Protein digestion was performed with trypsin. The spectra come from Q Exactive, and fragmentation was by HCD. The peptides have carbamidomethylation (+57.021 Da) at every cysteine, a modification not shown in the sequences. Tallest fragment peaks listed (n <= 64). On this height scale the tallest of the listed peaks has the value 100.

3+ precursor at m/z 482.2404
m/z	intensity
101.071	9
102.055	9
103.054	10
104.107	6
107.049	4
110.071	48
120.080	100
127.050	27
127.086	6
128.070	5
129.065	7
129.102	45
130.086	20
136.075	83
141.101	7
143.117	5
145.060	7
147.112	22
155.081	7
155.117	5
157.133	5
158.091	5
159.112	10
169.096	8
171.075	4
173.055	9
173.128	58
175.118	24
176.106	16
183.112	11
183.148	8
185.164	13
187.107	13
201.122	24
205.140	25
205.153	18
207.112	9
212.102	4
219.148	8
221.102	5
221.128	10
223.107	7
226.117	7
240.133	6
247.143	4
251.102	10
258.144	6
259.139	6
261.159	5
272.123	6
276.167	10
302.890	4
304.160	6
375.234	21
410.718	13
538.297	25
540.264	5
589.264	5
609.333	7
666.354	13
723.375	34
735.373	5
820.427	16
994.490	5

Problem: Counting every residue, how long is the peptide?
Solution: Peptide length = 14 residues.

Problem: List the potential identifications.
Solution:
1. SLYSSSPGGAYVTR, 0.99

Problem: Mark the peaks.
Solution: y1 = 175.118 | y2 = 276.167 | y3 = 375.234 | y4 = 538.297 | y5 = 609.333 | y6 = 666.354 | y7 = 723.375 | y8 = 820.427 | y8++ = 410.718 | y10 = 994.490 | b2 = 201.122 | y1-NH3 = 158.091 | y2-NH3 = 259.139 | b2-H2O = 183.112 | a2 = 173.128 | int PGG = 212.102 | int SSP = 272.123 | imm. Y = 136.075